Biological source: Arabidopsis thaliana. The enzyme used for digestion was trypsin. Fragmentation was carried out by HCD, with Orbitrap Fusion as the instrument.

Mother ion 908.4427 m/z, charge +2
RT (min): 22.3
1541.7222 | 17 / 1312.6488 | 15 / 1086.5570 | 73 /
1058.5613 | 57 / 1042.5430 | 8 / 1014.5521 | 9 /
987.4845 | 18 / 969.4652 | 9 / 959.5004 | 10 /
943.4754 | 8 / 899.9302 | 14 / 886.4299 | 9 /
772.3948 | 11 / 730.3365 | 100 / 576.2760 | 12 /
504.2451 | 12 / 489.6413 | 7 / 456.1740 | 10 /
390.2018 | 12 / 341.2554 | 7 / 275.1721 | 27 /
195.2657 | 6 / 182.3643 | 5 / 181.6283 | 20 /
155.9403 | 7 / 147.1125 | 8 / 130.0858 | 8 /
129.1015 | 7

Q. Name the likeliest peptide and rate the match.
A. RSGSSTPVNTVPENDGAK
ID confidence: very high
Lower-ranked matches: n/a

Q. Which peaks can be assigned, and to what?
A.
147.1125,y1
275.1721,y3
390.2018,y4
504.2451,y5
730.3365,y7
576.2760,b6
772.3948,b8
886.4299,b9
987.4845,b10
1086.5570,b11
1312.6488,b13
1541.7222,b15
129.1015,y1-H2O
130.0858,y1-NH3
969.4652,b10-H2O
1058.5613,a11
899.9302,prec-NH3++
456.1740,int PEND

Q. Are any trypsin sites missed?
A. Missed cleavages: 1; C-terminal to R1.

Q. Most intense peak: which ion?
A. Ion y7 is the peak at m/z 730.3365: the last 7 residues (PENDGAK), charge 1+.